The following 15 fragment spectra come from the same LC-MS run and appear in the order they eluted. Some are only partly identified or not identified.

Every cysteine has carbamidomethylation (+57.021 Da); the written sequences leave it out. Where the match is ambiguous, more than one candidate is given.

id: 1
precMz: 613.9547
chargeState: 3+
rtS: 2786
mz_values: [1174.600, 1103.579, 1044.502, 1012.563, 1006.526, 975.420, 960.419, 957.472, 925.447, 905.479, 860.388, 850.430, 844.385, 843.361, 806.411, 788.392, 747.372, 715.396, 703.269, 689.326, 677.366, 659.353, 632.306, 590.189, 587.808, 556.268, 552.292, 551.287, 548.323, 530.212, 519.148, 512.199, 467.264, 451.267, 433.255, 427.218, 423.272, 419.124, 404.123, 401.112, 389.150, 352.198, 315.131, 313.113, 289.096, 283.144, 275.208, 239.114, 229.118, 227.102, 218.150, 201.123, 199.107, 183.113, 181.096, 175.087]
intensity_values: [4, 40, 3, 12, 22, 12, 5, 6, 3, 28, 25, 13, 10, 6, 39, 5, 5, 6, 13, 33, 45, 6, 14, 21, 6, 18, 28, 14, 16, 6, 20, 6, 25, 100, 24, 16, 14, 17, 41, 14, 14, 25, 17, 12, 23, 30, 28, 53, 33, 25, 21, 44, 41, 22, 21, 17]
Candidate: HTIVPESTDGNGPDW[Oxidation]AK (possible, 55%); else HTIVPESTDGNGP[Oxidation]DWAK (unlikely, 15%)
Localization is not certain.
Assigned peaks under the best match:
mz,ion
201.123,y2-NH3
218.150,y2
239.114,b2
352.198,b3
423.272,a4
433.255,b4-H2O
451.267,b4
530.212,PESTD internal
548.323,b5
632.306,y5
659.353,b6-H2O
677.366,b6
689.326,y6
843.361,y8-NH3
860.388,y8
975.420,y9

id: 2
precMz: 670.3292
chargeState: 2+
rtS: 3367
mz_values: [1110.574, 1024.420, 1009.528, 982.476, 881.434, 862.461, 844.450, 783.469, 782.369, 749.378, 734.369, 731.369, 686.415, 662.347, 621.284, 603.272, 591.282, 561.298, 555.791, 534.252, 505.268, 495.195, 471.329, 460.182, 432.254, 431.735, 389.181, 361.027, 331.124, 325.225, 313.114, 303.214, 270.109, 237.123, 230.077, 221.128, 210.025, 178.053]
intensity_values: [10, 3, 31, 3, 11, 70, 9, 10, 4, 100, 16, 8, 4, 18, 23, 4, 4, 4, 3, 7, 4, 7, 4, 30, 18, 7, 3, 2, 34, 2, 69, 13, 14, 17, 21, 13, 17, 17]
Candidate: [Carbamyl]-GETFLSTEERK (probable, 85%)
Mass error: +1.7 ppm
Share of listed intensity explained: 71%
Bond coverage: 8 of 10
Assigned peaks:
mz,ion
230.077,b2
303.214,y2
313.114,b3-H2O
331.124,b3
431.735,y7 2+
432.254,y3
460.182,b4-H2O
505.268,y8 2+
555.791,y9 2+
561.298,y4
591.282,b5
662.347,y5
731.369,y6-H2O
749.378,y6
844.450,y7-H2O
862.461,y7
1009.528,y8
1110.574,y9

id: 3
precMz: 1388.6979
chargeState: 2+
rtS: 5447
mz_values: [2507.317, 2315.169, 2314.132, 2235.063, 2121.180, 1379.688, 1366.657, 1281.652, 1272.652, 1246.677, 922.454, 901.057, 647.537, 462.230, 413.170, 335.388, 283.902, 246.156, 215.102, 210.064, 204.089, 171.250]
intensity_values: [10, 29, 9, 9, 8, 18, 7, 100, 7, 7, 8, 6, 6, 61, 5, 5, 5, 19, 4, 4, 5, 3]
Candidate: VDAVRPSASYAPGEEVTLSVIGDSEAR selected as M+1 (possible, 60%)
Assigned peaks:
mz,ion
215.102,b2
246.156,y2
462.230,y4
1246.677,y12
1379.688,precursor-NH3 2+
2235.063,y22
2314.132,b23

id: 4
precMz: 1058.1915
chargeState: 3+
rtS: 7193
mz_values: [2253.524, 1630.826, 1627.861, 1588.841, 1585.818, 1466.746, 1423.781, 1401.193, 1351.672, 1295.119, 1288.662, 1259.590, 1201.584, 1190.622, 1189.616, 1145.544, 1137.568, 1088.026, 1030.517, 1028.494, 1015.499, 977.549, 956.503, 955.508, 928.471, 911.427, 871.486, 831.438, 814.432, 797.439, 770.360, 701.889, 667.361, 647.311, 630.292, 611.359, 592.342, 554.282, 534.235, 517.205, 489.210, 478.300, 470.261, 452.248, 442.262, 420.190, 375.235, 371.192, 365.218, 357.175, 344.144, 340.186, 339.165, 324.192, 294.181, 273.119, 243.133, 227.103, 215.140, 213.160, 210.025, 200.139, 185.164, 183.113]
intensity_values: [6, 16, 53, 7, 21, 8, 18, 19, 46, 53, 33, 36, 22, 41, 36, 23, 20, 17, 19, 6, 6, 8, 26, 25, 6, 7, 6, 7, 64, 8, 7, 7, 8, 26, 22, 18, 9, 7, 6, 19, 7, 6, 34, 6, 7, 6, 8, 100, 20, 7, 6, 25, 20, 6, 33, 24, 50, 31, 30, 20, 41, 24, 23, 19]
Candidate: LEQVLADLDDFSYGEREN[Deamidated]VGTNLNLAFK selected as M+1 (probable, 85%); else LEQVLADLDDFSYGERENVGTN[Deamidated]LNLAFK selected as M+1 (unlikely, 5%)
Share of listed intensity explained: 44%
Bond coverage: 13 of 27
Assigned peaks under the best match:
mz,ion
183.113,y3 2+
215.140,a2
243.133,b2
273.119,GTN internal
294.181,y2
339.165,EQV-H2O internal
344.144,DLD internal
357.175,EQV internal
365.218,y3
371.192,b3
452.248,b4-H2O
470.261,b4
478.300,y4
592.342,y5
977.549,y9
1030.517,y18 2+
1088.026,y19 2+
1145.544,y20 2+
1259.590,b11
1295.119,y23 2+
1351.672,y24 2+
1401.193,y25 2+

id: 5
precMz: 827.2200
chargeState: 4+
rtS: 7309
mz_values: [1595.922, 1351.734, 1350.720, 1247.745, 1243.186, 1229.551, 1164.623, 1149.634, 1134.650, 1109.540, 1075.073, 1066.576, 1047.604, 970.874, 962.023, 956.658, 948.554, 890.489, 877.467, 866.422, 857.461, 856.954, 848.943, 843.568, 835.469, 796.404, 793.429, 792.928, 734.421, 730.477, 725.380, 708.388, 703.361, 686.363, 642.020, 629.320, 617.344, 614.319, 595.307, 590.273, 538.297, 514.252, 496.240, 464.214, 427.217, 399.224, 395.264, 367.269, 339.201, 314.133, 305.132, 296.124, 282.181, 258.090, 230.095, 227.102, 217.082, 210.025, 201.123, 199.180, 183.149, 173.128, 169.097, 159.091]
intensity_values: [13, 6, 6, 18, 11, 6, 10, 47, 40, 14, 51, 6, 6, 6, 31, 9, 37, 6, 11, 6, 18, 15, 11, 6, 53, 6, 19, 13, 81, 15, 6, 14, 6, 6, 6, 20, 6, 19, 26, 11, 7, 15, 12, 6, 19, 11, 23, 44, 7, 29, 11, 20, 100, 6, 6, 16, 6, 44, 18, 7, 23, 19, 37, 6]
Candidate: LPAIPSEISVPCFGKLYGKISVITPVYSIR selected as M+1 (probable, 90%)
Share of listed intensity explained: 54%
Bond coverage: 12 of 29
Assigned peaks:
mz,ion
183.149,a2
282.181,b3
296.124,PSE-H2O internal
314.133,PSE internal
367.269,a4
395.264,b4
427.217,IPSE internal
514.252,PSEIS internal
538.297,y4
590.273,PCFGK internal
595.307,PAIPSE internal
703.361,PCFGKL internal
708.388,b7
734.421,y6
835.469,y7
890.489,b9-H2O
948.554,y8
970.874,y26 3+
1047.604,y9
1134.650,y10
1149.634,y20 2+
1247.745,y11
1595.922,y14

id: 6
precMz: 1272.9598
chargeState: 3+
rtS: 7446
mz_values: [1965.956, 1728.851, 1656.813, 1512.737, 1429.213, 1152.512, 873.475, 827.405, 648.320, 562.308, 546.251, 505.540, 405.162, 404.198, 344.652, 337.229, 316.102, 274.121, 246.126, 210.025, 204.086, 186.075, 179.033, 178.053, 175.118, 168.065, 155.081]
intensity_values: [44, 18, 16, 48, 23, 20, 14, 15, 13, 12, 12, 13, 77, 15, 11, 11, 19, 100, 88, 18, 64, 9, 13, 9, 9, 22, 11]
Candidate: CIMVSVTPAPSLDYTLTPLNVVQYSSCLCANGRK selected as M+2 (possible, 60%)
Assigned peaks:
mz,ion
246.126,a2
274.121,b2
405.162,b3
1152.512,y10
1512.737,y27 2+
1965.956,y17

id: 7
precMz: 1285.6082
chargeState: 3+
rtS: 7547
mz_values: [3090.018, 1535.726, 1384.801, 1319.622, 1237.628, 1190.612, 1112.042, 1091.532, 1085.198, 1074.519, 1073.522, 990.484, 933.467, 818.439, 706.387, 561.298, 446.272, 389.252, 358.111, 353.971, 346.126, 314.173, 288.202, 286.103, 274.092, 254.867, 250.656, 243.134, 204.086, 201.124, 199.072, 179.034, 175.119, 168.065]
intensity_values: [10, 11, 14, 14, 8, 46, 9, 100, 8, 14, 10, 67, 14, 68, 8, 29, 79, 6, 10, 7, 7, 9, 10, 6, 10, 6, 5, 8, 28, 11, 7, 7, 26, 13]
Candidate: IEASSPLGLQTSLYYSAMSESTSEEVTGDGSLDGTIR selected as M+3 (probable, 90%)
Share of listed intensity explained: 75%
Bond coverage: 13 of 36
Assigned peaks:
mz,ion
175.119,y1
201.124,SL internal
243.134,b2
288.202,y2
314.173,b3
346.126,SEE internal
389.252,y3
446.272,y4
561.298,y5
818.439,y8
933.467,y9
990.484,y10
1073.522,y11-H2O
1074.519,y11-NH3
1091.532,y11
1190.612,y12
1535.726,y15

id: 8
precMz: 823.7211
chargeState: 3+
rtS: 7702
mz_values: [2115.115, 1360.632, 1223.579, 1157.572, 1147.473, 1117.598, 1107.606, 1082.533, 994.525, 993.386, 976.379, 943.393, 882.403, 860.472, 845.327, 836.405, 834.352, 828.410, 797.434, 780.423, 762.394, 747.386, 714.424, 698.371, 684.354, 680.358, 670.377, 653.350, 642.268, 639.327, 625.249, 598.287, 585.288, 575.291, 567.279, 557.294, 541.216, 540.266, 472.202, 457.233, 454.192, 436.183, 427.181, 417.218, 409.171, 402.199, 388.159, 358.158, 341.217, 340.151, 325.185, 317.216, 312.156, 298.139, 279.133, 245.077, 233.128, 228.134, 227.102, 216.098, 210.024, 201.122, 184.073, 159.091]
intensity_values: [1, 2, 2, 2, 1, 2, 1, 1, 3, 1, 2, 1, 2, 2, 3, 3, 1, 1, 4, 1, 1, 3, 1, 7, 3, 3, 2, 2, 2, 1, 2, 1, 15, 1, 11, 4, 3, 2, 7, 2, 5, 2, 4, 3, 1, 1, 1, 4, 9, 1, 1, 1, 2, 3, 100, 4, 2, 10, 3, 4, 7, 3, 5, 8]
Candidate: EDINLIVSNTPEAENTGYMVPY (probable, 90%)
Mass error: -0.1 ppm
Share of listed intensity explained: 70%
Bond coverage: 7 of 21
Assigned peaks:
mz,ion
216.098,NT internal
227.102,PE internal
228.134,IN internal
245.077,b2
279.133,y2
298.139,PEA internal
340.151,b3-H2O
341.217,INL internal
358.158,b3
402.199,VSNT internal
427.181,PEAE internal
436.183,NTGY internal
454.192,b4-H2O
472.202,b4
557.294,a5
567.279,b5-H2O
585.288,b5
642.268,PEAENT internal
670.377,a6
680.358,b6-H2O
698.371,b6
780.423,b7-NH3
797.434,b7
1082.533,b10-NH3

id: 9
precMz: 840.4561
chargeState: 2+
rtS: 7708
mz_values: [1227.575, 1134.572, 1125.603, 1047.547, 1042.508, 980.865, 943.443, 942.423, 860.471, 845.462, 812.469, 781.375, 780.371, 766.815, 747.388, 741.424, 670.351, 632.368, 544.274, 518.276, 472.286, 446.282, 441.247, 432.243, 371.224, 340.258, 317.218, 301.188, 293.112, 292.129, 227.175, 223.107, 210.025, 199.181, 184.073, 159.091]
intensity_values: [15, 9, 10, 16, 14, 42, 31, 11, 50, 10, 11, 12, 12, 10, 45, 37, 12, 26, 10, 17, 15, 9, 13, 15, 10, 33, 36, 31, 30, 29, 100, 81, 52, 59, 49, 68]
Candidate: LLLLNAVYFN[Deamidated]GQWK (probable, 95%)
Mass error: -6.3 ppm
Share of listed intensity explained: 34%
Bond coverage: 7 of 13
Assigned peaks:
mz,ion
159.091,immonium W
199.181,a2
227.175,b2
340.258,b3
518.276,y4
780.371,y6
943.443,y7
1042.508,y8
1227.575,y10

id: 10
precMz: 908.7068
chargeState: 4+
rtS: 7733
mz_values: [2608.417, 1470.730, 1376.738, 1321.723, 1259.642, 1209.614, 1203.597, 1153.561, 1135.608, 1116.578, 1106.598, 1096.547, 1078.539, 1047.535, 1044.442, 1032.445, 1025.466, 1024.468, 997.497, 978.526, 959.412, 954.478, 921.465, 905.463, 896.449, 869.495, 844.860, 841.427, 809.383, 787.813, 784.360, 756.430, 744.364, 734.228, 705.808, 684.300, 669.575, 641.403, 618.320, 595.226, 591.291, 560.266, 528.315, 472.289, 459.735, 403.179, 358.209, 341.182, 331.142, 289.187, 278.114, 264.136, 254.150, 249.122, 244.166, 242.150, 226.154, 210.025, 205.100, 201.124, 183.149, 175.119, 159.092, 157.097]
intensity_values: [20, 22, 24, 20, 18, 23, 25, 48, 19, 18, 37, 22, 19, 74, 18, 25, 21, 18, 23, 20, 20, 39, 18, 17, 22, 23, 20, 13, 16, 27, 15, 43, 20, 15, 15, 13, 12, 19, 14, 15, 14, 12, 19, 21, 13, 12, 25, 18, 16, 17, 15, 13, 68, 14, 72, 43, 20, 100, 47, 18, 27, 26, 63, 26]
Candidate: GTIQYGYGSWLVNVGHSVDFEIDSHIDLGINPK selected as M+1 (probable, 85%)
Share of listed intensity explained: 33%
Bond coverage: 10 of 32
Assigned peaks:
mz,ion
159.092,immonium W
226.154,y2-H2O
244.166,y2
254.150,b3-H2O
278.114,GYG internal
331.142,GSW internal
341.182,y3-NH3
358.209,y3
528.315,y5
641.403,y6
756.430,y7
869.495,y8
1096.547,y20 2+
1153.561,y21 2+
1203.597,b22-NH3 2+
1259.642,y23 2+
1321.723,y12

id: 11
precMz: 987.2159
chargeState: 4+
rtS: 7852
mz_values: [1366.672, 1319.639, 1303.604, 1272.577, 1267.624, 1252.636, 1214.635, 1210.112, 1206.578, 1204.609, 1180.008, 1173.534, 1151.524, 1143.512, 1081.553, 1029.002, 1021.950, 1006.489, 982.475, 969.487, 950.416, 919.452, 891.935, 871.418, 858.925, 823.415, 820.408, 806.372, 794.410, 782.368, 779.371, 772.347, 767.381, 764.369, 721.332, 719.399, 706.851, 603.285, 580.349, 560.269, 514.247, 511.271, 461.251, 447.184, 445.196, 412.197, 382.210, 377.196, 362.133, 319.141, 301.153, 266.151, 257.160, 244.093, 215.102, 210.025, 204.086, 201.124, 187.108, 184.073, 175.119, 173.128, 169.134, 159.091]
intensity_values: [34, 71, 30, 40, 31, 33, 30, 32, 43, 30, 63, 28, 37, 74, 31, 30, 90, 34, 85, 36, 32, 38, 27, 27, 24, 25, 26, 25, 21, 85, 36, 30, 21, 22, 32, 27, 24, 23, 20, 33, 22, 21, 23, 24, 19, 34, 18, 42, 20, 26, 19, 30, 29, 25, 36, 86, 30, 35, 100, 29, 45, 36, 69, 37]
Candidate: LSPDGFFLEISPVSVANEGDYECVIKQNDMEWQK selected as M+1 (probable, 85%)
Share of listed intensity explained: 27%
Bond coverage: 10 of 33
Assigned peaks:
mz,ion
159.091,immonium W
173.128,a2
201.124,b2
257.160,y2-H2O
461.251,y3
721.332,y5
764.369,b7
950.416,y7
982.475,precursor-H2O 4+
1006.489,b9
1021.950,y16 2+
1143.512,y18 2+
1206.578,y9
1319.639,y10

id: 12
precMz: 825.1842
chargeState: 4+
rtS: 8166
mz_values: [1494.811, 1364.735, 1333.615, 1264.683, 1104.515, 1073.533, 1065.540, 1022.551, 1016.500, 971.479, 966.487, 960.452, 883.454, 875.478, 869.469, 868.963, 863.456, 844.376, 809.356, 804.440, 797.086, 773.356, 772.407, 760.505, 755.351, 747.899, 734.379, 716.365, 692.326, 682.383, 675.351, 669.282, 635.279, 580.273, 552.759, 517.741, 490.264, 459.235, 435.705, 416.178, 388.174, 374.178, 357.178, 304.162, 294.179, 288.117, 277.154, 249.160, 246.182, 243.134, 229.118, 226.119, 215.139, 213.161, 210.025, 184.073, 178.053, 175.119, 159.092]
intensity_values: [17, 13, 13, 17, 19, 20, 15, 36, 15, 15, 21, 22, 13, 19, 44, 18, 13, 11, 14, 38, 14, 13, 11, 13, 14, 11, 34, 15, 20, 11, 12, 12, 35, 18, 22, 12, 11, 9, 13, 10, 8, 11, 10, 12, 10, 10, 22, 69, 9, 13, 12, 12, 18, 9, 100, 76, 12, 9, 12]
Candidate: YLTGEQPSLTENLLELMVNKFSGEVEKVK selected as M+2 (probable, 85%)
Share of listed intensity explained: 34%
Bond coverage: 11 of 28
Assigned peaks:
mz,ion
246.182,y2
249.160,a2
277.154,b2
288.117,TGE internal
357.178,ENL internal
416.178,TGEQ internal
682.383,y12 2+
692.326,b6
747.899,y13 2+
804.440,y14 2+
868.963,y15 2+
869.469,y15 2+ isotope
875.478,y8
971.479,b9-H2O
1022.551,y9
1264.683,y11
1333.615,b12
1494.811,y13

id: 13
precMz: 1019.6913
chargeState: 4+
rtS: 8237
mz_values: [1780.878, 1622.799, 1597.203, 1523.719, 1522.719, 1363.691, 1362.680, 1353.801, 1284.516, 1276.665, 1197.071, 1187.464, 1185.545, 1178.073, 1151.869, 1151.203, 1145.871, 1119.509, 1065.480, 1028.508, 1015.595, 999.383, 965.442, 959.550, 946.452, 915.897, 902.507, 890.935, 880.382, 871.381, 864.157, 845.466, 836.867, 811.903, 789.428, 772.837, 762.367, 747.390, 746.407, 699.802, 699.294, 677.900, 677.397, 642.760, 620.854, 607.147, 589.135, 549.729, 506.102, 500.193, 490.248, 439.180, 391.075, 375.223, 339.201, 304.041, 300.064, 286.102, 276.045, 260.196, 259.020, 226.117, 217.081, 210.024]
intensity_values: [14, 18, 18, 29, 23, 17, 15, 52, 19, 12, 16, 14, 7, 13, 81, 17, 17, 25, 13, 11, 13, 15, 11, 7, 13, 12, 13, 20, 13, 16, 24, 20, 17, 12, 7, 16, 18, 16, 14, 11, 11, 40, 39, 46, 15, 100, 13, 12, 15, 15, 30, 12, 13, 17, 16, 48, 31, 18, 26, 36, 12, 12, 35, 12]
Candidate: CCSDTPPEDCERDVADLFQSAVCSSETLVEKN[Deamidated]DLK (probable, 85%)
Mass error: -1.9 ppm
Share of listed intensity explained: 22%
Bond coverage: 12 of 34
Assigned peaks:
mz,ion
260.196,y2
375.223,y3
439.180,PPED internal
490.248,y4
747.390,y6
762.367,y13 2+
811.903,y14 2+
890.935,y16 2+
946.452,y17-NH3 2+
959.550,y8
1028.508,y18 2+
1178.073,y21 2+
1276.665,y11
1363.691,y12
1523.719,y13
1622.799,y14
1780.878,y16

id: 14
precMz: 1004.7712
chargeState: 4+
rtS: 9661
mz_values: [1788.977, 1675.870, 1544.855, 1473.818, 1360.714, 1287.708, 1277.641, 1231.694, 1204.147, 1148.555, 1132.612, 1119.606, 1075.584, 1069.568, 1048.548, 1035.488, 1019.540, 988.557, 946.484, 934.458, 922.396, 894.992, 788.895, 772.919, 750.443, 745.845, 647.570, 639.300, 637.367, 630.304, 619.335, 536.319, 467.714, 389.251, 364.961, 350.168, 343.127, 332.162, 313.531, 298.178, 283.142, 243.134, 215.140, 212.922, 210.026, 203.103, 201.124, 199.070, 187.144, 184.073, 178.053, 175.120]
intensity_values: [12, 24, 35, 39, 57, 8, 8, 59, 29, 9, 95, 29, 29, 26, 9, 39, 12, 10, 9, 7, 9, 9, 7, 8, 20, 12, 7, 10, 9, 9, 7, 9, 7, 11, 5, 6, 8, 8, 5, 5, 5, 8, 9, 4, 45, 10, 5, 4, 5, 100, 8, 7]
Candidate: TTNCDKTTLLESGSVGLVTFTLMALEVGSHTLTFTLR selected as M+2 (confident, 99%)
Share of listed intensity explained: 68%
Bond coverage: 21 of 36
Assigned peaks:
mz,ion
175.120,y1
187.144,TL-CO internal
201.124,VT internal
203.103,b2
215.140,TL internal
243.134,LE internal
332.162,TFT-H2O internal
350.168,TFT internal
389.251,y3
536.319,y4
630.304,b11-H2O 2+
637.367,y5
639.300,b11 2+
745.845,b14-H2O 2+
750.443,y6
772.919,y14 2+
894.992,y16 2+
922.396,b8
988.557,y8
1035.488,b9
1069.568,y19 2+
1075.584,y9
1132.612,y10
1148.555,b10
1204.147,y22 2+
1231.694,y11
1360.714,y12
1473.818,y13
1544.855,y14
1675.870,y15
1788.977,y16

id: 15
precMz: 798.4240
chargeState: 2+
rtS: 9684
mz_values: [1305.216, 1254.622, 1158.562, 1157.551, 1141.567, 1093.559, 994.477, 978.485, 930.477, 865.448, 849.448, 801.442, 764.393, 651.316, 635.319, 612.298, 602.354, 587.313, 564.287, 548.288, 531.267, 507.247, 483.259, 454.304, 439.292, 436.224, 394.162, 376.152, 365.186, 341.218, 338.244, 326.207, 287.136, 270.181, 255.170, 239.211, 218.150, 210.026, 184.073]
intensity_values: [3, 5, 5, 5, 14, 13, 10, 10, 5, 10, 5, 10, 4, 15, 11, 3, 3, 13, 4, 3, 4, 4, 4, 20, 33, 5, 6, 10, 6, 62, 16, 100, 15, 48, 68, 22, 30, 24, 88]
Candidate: [Formyl]-LLALYETISQAM[Oxidation]KA (probable, 90%)
Mass error: +3.6 ppm
Share of listed intensity explained: 51%
Bond coverage: 11 of 13
Assigned peaks:
mz,ion
218.150,y2
255.170,b2
287.136,SQA internal
326.207,b3
365.186,y3
376.152,YET-H2O internal
394.162,YET internal
436.224,y4
439.292,b4
507.247,LYET internal
564.287,y5
587.313,y6-CH4SO
602.354,b5
651.316,y6
764.393,y7
801.442,y8-CH4SO
865.448,y8
994.477,y9
1093.559,y10-CH4SO
1157.551,y10
1158.562,y10 isotope

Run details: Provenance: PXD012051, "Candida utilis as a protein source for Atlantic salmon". The sample comes from Salmo salar. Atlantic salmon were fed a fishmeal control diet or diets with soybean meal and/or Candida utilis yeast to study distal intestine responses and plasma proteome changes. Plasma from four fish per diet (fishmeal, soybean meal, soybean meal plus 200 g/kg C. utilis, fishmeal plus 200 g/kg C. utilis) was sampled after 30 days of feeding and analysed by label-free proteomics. Sample conditions: material: blood plasma. Protease used: trypsin. Measurements were performed with Q Exactive as the instrument.